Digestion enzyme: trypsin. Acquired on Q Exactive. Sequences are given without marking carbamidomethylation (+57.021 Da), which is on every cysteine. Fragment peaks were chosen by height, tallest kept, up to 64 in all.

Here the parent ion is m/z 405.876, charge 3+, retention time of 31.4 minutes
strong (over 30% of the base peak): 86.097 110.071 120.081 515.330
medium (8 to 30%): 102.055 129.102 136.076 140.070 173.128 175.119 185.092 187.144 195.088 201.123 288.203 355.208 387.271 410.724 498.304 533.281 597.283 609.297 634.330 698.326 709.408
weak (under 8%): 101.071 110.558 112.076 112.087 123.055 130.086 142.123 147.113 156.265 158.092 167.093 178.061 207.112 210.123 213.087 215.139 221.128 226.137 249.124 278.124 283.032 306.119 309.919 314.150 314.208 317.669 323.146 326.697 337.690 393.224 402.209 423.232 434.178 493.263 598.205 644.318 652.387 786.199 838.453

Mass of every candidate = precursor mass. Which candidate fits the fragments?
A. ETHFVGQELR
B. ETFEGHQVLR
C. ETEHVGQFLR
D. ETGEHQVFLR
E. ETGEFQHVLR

B.

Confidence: almost certain
Identified fragments: {"175.119": "y1", "288.203": "y2", "387.271": "y3", "515.330": "y4", "652.387": "y5", "326.697": "y5^2+", "709.408": "y6", "355.208": "y6^2+", "838.453": "y7", "493.263": "y8^2+", "158.092": "y1-NH3", "498.304": "y4-NH3", "410.724": "y7-H2O^2+", "213.087": "b2-H2O", "102.055": "a1", "167.093": "int. GH-CO", "195.088": "int. GH", "221.128": "int. TF-CO", "249.124": "int. TF", "323.146": "int. GHQ", "86.097": "L/I immonium", "101.071": "Q immonium", "110.071": "H immonium", "112.087": "R-NH3 immonium", "120.081": "F immonium"}